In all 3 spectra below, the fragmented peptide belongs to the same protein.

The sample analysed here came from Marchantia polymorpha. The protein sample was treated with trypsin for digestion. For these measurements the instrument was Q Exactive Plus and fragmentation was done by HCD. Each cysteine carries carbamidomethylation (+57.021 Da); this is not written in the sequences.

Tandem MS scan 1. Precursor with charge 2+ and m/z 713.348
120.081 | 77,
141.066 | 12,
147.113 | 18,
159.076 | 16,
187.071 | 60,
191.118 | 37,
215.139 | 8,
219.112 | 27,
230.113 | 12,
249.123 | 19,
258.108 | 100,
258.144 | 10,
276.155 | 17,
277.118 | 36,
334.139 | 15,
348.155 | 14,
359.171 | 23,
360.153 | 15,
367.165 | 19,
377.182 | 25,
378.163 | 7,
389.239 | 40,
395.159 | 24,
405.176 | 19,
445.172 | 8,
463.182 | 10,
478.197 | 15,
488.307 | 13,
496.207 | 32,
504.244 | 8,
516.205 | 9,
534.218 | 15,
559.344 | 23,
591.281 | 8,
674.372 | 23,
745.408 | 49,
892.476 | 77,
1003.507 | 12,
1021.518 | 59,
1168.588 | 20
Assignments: 147.113 is y1 +K, 276.155 is y2 +E, 389.239 is y3 +L, 488.307 is y4 +V, 559.344 is y5 +A, 674.372 is y6 +D, 745.408 is y7 +A, 892.476 is y8 +F, 1021.518 is y9 +E, 1168.588 is y10 +F, 187.071 is b2 +AD, 258.108 is b3 +A, 405.176 is b4 +F, 534.218 is b5 +E, 258.144 is y2-18, 1003.507 is y9-18, 516.205 is b5-18, 159.076 is a2, 230.113 is a3, 377.182 is a4, 191.118 is internal AF-28, 219.112 is internal AF, 249.123 is internal FE-28, 277.118 is internal FE, 334.139 is internal DAF, 348.155 is internal AFE, 463.182 is internal DAFE, 120.081 is imm(F)
Sequences that fit:
1. ADAFEFADAVLEK: 99%

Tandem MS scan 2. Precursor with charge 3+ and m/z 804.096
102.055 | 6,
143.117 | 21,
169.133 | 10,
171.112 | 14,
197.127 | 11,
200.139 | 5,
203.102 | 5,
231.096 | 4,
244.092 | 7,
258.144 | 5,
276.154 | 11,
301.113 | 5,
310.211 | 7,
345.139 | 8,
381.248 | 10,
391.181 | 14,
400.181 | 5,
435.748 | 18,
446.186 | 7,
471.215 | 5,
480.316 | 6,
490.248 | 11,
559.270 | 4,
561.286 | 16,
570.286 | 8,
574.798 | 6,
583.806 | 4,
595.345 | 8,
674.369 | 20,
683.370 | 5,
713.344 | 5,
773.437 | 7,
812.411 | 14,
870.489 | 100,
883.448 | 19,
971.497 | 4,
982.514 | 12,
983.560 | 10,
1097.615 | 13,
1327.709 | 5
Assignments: 276.154 is y2 +EK, 391.181 is y3 +D, 490.248 is y4 +V, 561.286 is y5 +A, 674.369 is y6 +L, 773.437 is y7 +V, 870.489 is y8 +P, 435.748 is y8^2, 1097.615 is y10 +NL, 1327.709 is y12 +TE, 171.112 is b2 +AV, 471.215 is b5 +GDQ, 570.286 is b6 +V, 683.370 is b7 +L, 812.411 is b8 +E, 883.448 is b9 +A, 982.514 is b10 +V, 258.144 is y2-18, 143.117 is a2, 200.139 is a3, 169.133 is internal PV-28, 197.127 is internal PV, 203.102 is internal TT, 231.096 is internal TE, 244.092 is internal DQ, 301.113 is internal GDQ, 310.211 is internal LPV, 345.139 is internal TEN, 381.248 is internal PVLA, 400.181 is internal VGDQ, 446.186 is internal TTEN, 480.316 is internal PVLAV, 595.345 is internal PVLAVD, 102.055 is imm(E)
Sequences that fit:
1. AVGDQVLEAVTTENLPVLAVDEK: 99%

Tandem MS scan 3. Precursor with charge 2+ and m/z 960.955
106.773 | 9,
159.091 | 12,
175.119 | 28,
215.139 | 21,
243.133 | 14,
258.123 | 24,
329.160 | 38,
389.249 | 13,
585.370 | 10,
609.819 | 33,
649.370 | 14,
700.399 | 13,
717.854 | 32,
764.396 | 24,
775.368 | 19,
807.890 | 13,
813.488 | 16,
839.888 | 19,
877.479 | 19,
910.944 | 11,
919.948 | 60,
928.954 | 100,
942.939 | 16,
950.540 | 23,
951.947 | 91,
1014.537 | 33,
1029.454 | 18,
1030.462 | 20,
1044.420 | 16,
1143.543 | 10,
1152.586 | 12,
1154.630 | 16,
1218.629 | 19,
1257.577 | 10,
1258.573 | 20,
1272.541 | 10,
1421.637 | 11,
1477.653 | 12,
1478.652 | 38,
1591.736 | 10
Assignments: 175.119 is y1 +R, 389.249 is y3 +TL, 649.370 is y5 +M[Oxidation]I, 764.396 is y6 +D, 877.479 is y7 +I, 1014.537 is y8 +H, 1218.629 is y10 +GF, 609.819 is y10^2, 717.854 is y12^2 +TD, 775.368 is y13^2 +D, 839.888 is y14^2 +E, 243.133 is b2 +EL, 1044.420 is b9, 1272.541 is b11 +ID, 585.370 is y5-64, 700.399 is y6-64, 950.540 is y8-64, 1154.630 is y10-64, 807.890 is y14-64^2, 215.139 is a2, 928.954 is precursor-64^2, 951.947 is precursor-18^2
Sequences that fit:
1. ELEDTDGFHIDM[Oxidation]ITLR: 99%

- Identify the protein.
  TPM domain-containing protein (AXG93_1842s1090, A0A176WGG9).

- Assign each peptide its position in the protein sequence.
  ELEDTDGFHIDMITLR (108-123), ADAFEFADAVLEK (129-141), AVGDQVLEAVTTENLPVLAVDEK (175-197).

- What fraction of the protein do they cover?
  19% coverage, from 52 of 272 residues.